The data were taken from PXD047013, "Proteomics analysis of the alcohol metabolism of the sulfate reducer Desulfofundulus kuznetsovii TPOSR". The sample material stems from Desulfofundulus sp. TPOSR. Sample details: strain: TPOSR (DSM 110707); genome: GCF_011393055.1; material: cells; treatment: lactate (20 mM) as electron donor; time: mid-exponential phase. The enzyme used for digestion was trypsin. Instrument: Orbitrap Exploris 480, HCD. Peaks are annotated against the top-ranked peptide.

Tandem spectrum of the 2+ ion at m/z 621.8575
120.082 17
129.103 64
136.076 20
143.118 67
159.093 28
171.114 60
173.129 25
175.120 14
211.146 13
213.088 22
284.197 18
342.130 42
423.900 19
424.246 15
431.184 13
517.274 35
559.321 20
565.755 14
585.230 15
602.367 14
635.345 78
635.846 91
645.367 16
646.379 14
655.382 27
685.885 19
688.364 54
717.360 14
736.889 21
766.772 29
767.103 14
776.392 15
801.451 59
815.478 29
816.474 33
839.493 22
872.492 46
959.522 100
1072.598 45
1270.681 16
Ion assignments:
- y1+, 175.120
- y5+, 559.321
- y6+, 688.364
- y7+, 801.451
- y8+, 872.492
- y9+, 959.522
- y10+, 1072.598
- b2+, 171.114
- b3+, 284.197
- a2+, 143.118
Match: AVLSAIEEALAR
ID confidence: secure
Competing matches: none close
Formula: C54H95N15O18; Calculated monoisotopic mass: 1241.6980 Da; Precursor error: +2.0 ppm; Share of listed intensity explained: 38%; Protein: DNA-binding protein HU-beta (SAMN02745219_01013, A0A1M6DV52); Measured neutral mass: 1241.700 Da; Cleavage: one end was not made by the enzyme; Residues the ladder does not order: A1-V2, E8-A11